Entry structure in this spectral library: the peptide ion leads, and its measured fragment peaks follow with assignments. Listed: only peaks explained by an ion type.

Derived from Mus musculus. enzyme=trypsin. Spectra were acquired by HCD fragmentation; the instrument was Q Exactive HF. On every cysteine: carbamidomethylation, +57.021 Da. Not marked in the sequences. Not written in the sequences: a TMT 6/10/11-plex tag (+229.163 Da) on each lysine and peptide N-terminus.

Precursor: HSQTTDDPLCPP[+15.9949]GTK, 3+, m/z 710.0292
Ion at 133.043, int. 21 <Imm-C(cam)>
Ion at 143.082, int. 4 <P[+15.9949]G-CO internal>
Ion at 171.076, int. 5 <P[+15.9949]G internal>
Ion at 183.149, int. 17 <PL-CO internal>
Ion at 211.144, int. 8 <PL internal>
Ion at 230.170, int. 38 <tag ion>
Ion at 282.658, int. 4 <b_3-H2O++>
Ion at 291.663, int. 5 <b_3++>
Ion at 315.195, int. 11 <y_4-H2O++>
Ion at 324.200, int. 23 <y_4++>
Ion at 332.109, int. 4 <TDD internal>
Ion at 333.182, int. 7 <b_4-H2O++>
Ion at 339.234, int. 7 <a_1>
Ion at 342.187, int. 4 <b_4++>
Ion at 367.229, int. 27 <b_1>
Ion at 372.726, int. 28 <y_5++>
Ion at 376.275, int. 16 <y_1>
Ion at 383.706, int. 3 <b_5-H2O++>
Ion at 433.157, int. 4 <TTDD internal>
Ion at 441.219, int. 3 <b_6-H2O++>
Ion at 450.225, int. 5 <b_6++>
Ion at 454.261, int. 13 <b_2>
Ion at 477.323, int. 13 <y_2>
Ion at 498.733, int. 12 <b_7-H2O++>
Ion at 507.738, int. 21 <b_7++>
Ion at 534.345, int. 29 <y_3>
Ion at 554.325, int. 5 <a_3>
Ion at 556.265, int. 5 <b_8++>
Ion at 564.309, int. 5 <b_3-H2O>
Ion at 582.320, int. 23 <b_3>
Ion at 629.382, int. 4 <y_4-H2O>
Ion at 647.393, int. 100 <y_4>
Ion at 665.357, int. 4 <b_4-H2O>
Ion at 683.368, int. 10 <b_4>
Ion at 726.435, int. 4 <y_5-H2O>
Ion at 744.446, int. 63 <y_5>
Ion at 784.415, int. 4 <b_5>
Ion at 899.442, int. 20 <b_6>
Ion at 904.476, int. 5 <y_6>
Ion at 996.459, int. 9 <b_7-H2O>
Ion at 1014.469, int. 57 <b_7>
Ion at 1111.522, int. 3 <b_8>
Ion at 1196.613, int. 5 <a_9>
Ion at 1224.606, int. 4 <b_9>
P(correct): 0.90

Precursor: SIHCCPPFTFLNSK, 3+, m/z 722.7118
Ion at 120.081, int. 46 <Imm-F>
Ion at 133.043, int. 18 <Imm-C(cam)>
Ion at 230.171, int. 100 <tag ion>
Ion at 284.176, int. 19 <b_3++>
Ion at 317.202, int. 16 <b_1>
Ion at 342.182, int. 11 <PPF internal>
Ion at 364.192, int. 20 <b_4++>
Ion at 376.276, int. 53 <y_1>
Ion at 402.292, int. 17 <a_2>
Ion at 430.286, int. 68 <b_2>
Ion at 444.208, int. 19 <b_5++>
Ion at 463.308, int. 47 <y_2>
Ion at 539.351, int. 11 <a_3>
Ion at 560.325, int. 13 <y_3-NH3>
Ion at 567.346, int. 96 <b_3>
Ion at 577.350, int. 65 <y_3>
Ion at 690.435, int. 46 <y_4>
Ion at 699.381, int. 15 <a_4>
Ion at 727.375, int. 37 <b_4>
Ion at 837.504, int. 14 <y_5>
Ion at 859.411, int. 15 <a_5>
Ion at 887.408, int. 37 <b_5>
Ion at 938.548, int. 13 <y_6>
P(correct): 0.99